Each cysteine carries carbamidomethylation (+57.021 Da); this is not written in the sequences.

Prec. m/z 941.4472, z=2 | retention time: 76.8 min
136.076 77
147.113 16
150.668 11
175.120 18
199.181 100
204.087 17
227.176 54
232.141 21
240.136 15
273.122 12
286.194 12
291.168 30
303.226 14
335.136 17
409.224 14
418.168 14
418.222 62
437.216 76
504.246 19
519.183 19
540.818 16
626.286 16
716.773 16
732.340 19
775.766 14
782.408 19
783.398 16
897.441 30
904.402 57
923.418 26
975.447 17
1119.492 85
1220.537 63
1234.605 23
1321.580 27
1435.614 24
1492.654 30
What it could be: {"IIYGNTTGSAGDQADWGR": 0.99}
Theoretical neutral mass: 1880.8653 Da | Error: +7.7 ppm | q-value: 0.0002 | Observed mass: 1880.880 Da | Order not shown by the fragments: G8-S9, G11-D12, Q13-D15
Ion assignments:
- 136.076: Imm-Y
- 175.120: y1
- 199.181: a2
- 227.176: b2
- 232.141: y2
- 273.122: internal GNT
- 335.136: internal YGN
- 418.222: y3
- 732.340: y6
- 904.402: y8
- 975.447: y9
- 1119.492: y11
- 1220.537: y12
- 1321.580: y13
- 1435.614: y14
- 1492.654: y15

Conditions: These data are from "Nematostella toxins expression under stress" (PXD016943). organism=Nematostella vectensis. Experimental condition: material: whole polyps (3 females pooled); strain: North Carolina population; treatment: control (20 °C, normal conditions). For digestion, trypsin was used. Measured on Q Exactive (HCD).